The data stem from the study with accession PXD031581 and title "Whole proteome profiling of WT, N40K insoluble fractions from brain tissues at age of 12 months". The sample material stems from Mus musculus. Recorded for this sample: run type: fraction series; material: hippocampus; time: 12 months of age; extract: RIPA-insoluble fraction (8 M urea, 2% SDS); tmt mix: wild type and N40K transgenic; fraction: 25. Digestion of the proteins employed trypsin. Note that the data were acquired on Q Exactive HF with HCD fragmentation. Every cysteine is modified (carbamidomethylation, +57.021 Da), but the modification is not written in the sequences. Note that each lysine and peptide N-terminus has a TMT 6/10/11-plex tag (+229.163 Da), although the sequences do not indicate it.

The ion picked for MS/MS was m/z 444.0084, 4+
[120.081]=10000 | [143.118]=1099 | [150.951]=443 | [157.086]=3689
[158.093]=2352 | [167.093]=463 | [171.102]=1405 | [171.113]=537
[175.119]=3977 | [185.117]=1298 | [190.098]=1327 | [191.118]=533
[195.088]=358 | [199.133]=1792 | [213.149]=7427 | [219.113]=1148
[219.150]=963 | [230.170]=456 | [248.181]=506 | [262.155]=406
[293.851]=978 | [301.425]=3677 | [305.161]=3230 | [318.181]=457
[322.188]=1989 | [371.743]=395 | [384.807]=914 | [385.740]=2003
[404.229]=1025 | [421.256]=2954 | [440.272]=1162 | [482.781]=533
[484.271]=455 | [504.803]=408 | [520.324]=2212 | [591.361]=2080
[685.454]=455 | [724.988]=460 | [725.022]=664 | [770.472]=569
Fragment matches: 175.119: y1 +R; 322.188: y2 +F; 421.256: y3 +V; 520.324: y4 +V; 591.361: y5 +A; 770.472: b5; 385.740: b5²⁺; 482.781: b7²⁺ +HG; 158.093: y1-NH3; 305.161: y2-NH3; 404.229: y3-NH3; 484.271: b2-NH3; 143.118: internal AV-CO; 167.093: internal GH-CO; 171.113: internal AV; 191.118: internal AF-CO; 195.088: internal GH; 219.113: internal AF; 318.181: internal FAV; 120.081: imm(F); 230.170: intact tag
Sequences that fit:
1. RDLVGHGAFAVVFR: confident, 99%
Molecular formula: C79[13C]4H130N23[15N]O19; Calculated monoisotopic mass: 1772.0049 Da; Precursor error: -0.2 ppm; Intensity explained: 58%; From protein: Serine/threonine-protein kinase ULK2 (Ulk2, Q9QY01); Measured neutral mass: 1772.004 Da; Residues whose order the peaks leave open: R1-G5, H6-G7, A8-F9